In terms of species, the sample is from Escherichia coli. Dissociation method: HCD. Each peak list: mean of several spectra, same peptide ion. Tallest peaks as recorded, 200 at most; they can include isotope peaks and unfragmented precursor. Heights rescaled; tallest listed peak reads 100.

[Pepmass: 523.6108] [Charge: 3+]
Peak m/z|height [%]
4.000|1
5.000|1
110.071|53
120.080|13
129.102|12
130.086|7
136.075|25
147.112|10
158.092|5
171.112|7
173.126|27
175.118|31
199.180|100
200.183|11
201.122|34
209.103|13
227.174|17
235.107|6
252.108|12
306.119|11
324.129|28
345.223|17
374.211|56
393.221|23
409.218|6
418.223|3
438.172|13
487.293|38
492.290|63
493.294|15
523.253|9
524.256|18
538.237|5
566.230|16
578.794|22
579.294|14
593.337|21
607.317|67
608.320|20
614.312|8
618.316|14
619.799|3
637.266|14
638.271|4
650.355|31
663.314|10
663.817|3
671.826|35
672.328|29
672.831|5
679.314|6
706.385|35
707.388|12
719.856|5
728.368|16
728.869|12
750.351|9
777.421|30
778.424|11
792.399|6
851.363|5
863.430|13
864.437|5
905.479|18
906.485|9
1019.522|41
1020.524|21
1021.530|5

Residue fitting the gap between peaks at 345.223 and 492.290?
With a residue mass of 147.068, phenylalanine (F) matches the gap of 147.067.

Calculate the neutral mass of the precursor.
Neutral mass: 1567.811 Da; formula: (m/z − 1.00728) × 3.

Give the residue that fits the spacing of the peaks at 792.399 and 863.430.
Gap of 71.031 observed, consistent with residue mass 71.037 for alanine (A).

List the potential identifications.
LIDAHNQAVDFAVR, probability 99%

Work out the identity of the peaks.
175.118 = y(1); 345.223 = y(3); 492.290 = y(4); 607.317 = y(5); 706.385 = y(6); 777.421 = y(7); 905.479 = y(8); 1019.522 = y(9); 578.794 = y(10)++; 614.312 = y(11)++; 671.826 = y(12)++; 728.368 = y(13)++; 227.174 = b(2); 792.399 = b(7); 863.430 = b(8); 158.092 = y(1)-NH3; 663.314 = y(12)-NH3++; 719.856 = y(13)-NH3++; 199.180 = a(2); 171.112 = internal-AV; 209.103 = internal-AH; 252.108 = internal-HN; 324.129 = internal-DAH; 438.172 = internal-DAHN; 110.071 = immonium H; 120.080 = immonium F; 200.183 = a(2) M+1; 493.294 = y(4) M+1; 579.294 = y(10)++ M+1; 608.320 = y(5) M+1; 663.817 = y(12)-NH3++ M+1; 672.328 = y(12)++ M+1; 672.831 = y(12)++ M+2; 707.388 = y(6) M+1; 728.869 = y(13)++ M+1; 778.424 = y(7) M+1; 864.437 = b(8) M+1; 906.485 = y(8) M+1; 1020.524 = y(9) M+1; 1021.530 = y(9) M+2

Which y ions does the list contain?
y1, y3, y4, y5, y6, y7, y8, y9, y10, y11, y12 and y13.

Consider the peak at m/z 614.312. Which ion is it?
Identity of m/z 614.312: y(11)++ - the last 11 residues (AHNQAVDFAVR), charge 2+.

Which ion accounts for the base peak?
m/z 199.180 represents a(2), namely the first 2 residues (LI), charge 1+, minus CO.

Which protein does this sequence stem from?
Multifunctional conjugation protein TraI (traI, P14565), residues 102 to 115.